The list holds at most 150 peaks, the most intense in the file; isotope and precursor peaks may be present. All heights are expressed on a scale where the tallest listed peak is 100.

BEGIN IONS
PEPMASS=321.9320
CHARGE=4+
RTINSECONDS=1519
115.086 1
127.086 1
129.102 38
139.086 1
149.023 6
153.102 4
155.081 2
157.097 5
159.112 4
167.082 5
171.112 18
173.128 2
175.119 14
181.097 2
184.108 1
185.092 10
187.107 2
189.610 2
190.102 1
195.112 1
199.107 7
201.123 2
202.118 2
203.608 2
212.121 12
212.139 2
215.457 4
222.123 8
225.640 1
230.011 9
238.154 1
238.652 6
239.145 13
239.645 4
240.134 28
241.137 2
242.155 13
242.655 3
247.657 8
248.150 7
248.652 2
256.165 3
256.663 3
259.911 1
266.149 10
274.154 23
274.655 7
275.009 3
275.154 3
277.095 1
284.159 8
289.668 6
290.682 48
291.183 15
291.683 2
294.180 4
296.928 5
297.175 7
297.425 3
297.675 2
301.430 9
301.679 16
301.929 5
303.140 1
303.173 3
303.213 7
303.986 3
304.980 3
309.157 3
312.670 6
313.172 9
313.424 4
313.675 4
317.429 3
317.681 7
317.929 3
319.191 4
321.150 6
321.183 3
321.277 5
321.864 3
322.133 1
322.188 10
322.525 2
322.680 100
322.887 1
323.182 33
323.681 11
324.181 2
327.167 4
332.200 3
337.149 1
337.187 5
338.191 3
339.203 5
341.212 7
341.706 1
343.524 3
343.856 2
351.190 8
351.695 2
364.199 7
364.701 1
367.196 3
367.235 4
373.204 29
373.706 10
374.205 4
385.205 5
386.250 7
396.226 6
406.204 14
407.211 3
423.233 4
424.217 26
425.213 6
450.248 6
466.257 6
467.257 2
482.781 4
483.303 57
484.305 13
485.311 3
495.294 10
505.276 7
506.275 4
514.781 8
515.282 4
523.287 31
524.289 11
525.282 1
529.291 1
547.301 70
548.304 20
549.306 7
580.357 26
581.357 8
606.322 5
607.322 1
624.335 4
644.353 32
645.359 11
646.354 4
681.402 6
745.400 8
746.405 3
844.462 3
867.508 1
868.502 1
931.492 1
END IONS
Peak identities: y1 at 175.12 | b4-18^2 at 212.12 | y5^3 at 215.46 | b2-17 at 240.13 | b2-17 isotope at 241.14 | y4-64^2 at 242.16 | y4-64^2 isotope at 242.66 | int(PSV-18) at 266.15 | y4^2 at 274.15 | y4^2 isotope at 274.66 | y4^2 2nd isotope at 275.15 | int(PSV) at 284.16 | y2 at 303.21 | b6-17^2 at 312.67 | prec-18^4 at 317.43 | b3-17 at 337.19 | y9^3 at 343.52 | y9^3 isotope at 343.86 | y6-18^2 at 364.20 | y6-18^2 isotope at 364.70 | y6^2 at 373.20 | y6^2 isotope at 373.71 | y6^2 2nd isotope at 374.21 | int(PSVT) at 385.21 | y3-64 at 386.25 | b4-18 at 423.23 | b4-17 at 424.22 | y3 at 450.25 | y8^2 at 466.26 | y9-64^2 at 482.78 | y4-64 at 483.30 | y4-64 isotope at 484.31 | y4-64 2nd isotope at 485.31 | y9^2 at 514.78 | y9^2 isotope at 515.28 | b5-17 at 523.29 | b5-17 isotope at 524.29 | y4-18 at 529.29 | y4 at 547.30 | y4 isotope at 548.30 | y4 2nd isotope at 549.31 | y5-64 at 580.36 | y5-64 isotope at 581.36 | b6-17 at 624.34 | y5 at 644.35 | y5 isotope at 645.36 | y6-64 at 681.40 | y6 at 745.40 | y6 isotope at 746.41 | y7 at 844.46 | y8-64 at 867.51 | y8 at 931.49
Peptide: QKPSVTPPM(+15.99)KR
Confidence: confident
Calculated monoisotopic mass: 1283.7020 Da; Precursor mass error: -2.4 ppm; Protein: Serine-rich single-pass membrane protein 1 (SSMEM1, Q8WWF3); Position in protein: 216-226; Protein's organism: Homo sapiens; Residues the ladder does not order: Q1-K2

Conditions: In terms of species, the sample is from Homo sapiens. Enzyme used for proteolysis: trypsin. Method used for fragmentation: HCD.